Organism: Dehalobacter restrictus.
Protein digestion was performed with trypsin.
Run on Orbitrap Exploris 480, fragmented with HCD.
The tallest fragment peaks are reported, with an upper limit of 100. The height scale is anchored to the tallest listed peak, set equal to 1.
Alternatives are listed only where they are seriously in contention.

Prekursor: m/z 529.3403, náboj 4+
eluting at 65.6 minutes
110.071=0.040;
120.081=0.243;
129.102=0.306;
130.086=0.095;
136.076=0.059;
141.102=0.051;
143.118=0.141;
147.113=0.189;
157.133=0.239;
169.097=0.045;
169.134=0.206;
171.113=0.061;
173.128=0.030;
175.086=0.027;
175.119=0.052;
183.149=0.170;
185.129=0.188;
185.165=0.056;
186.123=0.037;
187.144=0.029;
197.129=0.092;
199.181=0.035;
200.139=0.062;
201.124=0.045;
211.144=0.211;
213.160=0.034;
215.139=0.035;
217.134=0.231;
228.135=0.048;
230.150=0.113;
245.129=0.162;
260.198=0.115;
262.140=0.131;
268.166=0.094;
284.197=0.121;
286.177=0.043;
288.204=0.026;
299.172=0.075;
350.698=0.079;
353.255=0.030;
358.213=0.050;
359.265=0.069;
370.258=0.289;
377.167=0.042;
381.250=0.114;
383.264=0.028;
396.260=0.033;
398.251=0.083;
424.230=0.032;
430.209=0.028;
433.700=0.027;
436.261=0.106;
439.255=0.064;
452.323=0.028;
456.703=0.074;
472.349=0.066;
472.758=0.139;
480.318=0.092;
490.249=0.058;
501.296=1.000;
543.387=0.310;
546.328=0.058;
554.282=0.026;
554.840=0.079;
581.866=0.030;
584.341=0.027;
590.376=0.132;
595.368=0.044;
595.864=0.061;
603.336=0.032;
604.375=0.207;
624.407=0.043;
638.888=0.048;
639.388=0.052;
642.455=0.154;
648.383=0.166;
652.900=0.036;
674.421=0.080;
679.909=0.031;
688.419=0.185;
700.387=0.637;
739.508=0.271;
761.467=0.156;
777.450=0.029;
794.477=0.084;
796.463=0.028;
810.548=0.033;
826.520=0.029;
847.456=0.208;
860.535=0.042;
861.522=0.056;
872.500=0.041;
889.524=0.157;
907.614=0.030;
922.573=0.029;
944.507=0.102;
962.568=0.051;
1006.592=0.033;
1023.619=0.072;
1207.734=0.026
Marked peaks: 147.113 y1 | 260.198 y2 | 359.265 y3 | 472.349 y4 | 543.387 y5 | 642.455 y6 | 739.508 y7 | 370.258 y7++ | 810.548 y8 | 185.129 b2 | 286.177 b3 | 624.407 b6 | 554.840 b10++ | 1207.734 b11 | 604.375 b11++ | 652.900 b12++ | 688.419 b13++ | 129.102 y1-H2O | 130.086 y1-NH3 | 268.166 b3-H2O | 396.260 b4-H2O | 546.328 b10-NH3++ | 595.368 b11-H2O++ | 595.864 b11-NH3++ | 679.909 b13-NH3++ | 157.133 a2 | 284.197 int VAL | 381.250 int PVAL | 383.264 int VALV | 452.323 int PIKL | 480.318 int PVALV
Candidate peptides: {"ALTKPIKLENVPAPVALVLK": "confident, 99%"}
Mods: none | Elemental formula: C100H176N24O25 | Monoisotopic mass: 2113.3238 Da | Matched intensity: 35% | Bond coverage: 13 of 19 | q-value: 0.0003 | Protein: Dihydropteroate synthase (folP, A0A857DDS3) | Taxon: Dehalobacter restrictus | Neutral mass: 2113.332 Da | Residues the ladder does not order: A1-L2, K4-I6, K7-N10